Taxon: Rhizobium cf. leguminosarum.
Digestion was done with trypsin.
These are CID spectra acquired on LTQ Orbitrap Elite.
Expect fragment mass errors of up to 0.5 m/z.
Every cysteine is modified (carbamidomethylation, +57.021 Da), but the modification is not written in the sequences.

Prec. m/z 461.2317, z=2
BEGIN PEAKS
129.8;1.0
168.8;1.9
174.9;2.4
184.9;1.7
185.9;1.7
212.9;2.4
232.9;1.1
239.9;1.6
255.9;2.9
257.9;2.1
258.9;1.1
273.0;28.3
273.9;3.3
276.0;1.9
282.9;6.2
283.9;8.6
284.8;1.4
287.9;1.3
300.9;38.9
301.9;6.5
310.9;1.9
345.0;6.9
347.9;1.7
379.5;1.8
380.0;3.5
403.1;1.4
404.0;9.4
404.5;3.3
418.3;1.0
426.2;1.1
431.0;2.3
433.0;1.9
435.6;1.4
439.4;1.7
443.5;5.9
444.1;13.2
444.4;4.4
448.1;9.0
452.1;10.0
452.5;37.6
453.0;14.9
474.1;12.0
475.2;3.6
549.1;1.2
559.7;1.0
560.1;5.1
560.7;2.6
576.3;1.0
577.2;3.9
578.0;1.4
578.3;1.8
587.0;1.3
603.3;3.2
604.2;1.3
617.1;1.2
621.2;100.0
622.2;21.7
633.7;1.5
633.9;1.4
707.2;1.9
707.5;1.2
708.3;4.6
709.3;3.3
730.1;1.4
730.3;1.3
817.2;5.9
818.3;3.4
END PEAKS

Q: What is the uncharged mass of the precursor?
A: The expression (m/z − 1.00728) × 2 evaluates to 920.449 Da.

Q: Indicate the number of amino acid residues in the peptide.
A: 7 residues.

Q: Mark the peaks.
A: 174.9 = y1, 345.0 = y3, 474.1 = y4, 621.2 = y5, 404.0 = y6²⁺, 300.9 = b2, 448.1 = b3, 577.2 = b4, 603.3 = y5-H2O, 282.9 = b2-H2O, 283.9 = b2-NH3, 431.0 = b3-NH3, 560.1 = b4-NH3, 273.0 = a2, 452.5 = precursor-H2O²⁺, 453.0 = precursor-NH3²⁺, 475.2 = y4+i, 622.2 = y5+i

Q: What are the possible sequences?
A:
1. NWFEGLR	99%

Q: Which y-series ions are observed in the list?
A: y1, y3, y4, y5 and y6.

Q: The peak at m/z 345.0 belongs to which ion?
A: Ion y3 is the peak at m/z 345.0: the last 3 residues (GLR), charge 1+.

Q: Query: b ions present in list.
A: b2, b3 and b4.

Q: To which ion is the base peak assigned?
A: Peak at m/z 621.2, assigned y5: the last 5 residues (FEGLR), charge 1+.